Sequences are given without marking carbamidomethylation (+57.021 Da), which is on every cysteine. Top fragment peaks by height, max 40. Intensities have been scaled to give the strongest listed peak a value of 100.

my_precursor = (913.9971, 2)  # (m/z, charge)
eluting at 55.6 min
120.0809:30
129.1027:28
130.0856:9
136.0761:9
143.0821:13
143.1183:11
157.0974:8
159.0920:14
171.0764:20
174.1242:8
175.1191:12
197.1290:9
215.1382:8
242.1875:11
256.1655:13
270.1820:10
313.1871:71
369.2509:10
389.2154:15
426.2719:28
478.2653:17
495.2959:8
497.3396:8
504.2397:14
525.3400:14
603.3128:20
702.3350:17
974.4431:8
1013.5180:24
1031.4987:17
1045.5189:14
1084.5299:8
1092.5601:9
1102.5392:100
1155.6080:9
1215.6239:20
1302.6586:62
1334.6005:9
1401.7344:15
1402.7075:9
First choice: GVK(fo)LVSIGAEEIVDGNAK, 90%
Mods: formylation on K3; Matched intensity: 64%; Cleavages seen: 10 of 17; From protein: Alpha-actinin-4 (ACTN4, O43707); Organism: Homo sapiens; Order not fixed by the main ion series: G1-V2, A9-I12, G15-K18
Peaks accounted for:
- 129.10: a2
- 130.09: y1-NH3
- 157.10: b2
- 242.19: K(fo)L-CO internal
- 256.17: VK(fo) internal
- 270.18: K(fo)L internal
- 313.19: b3
- 369.25: VK(fo)L internal
- 389.22: y4
- 426.27: b4
- 504.24: y5
- 525.34: b5
- 603.31: y6
- 1045.52: y10
- 1084.53: y11-H2O
- 1102.54: y11
- 1215.62: y12
- 1302.66: y13
- 1401.73: y14

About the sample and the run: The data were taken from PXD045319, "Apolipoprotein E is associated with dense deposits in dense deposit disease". This one is from Homo sapiens. Sample conditions: material: laser-microdissected glomeruli (FFPE kidney biopsy). Protease: trypsin.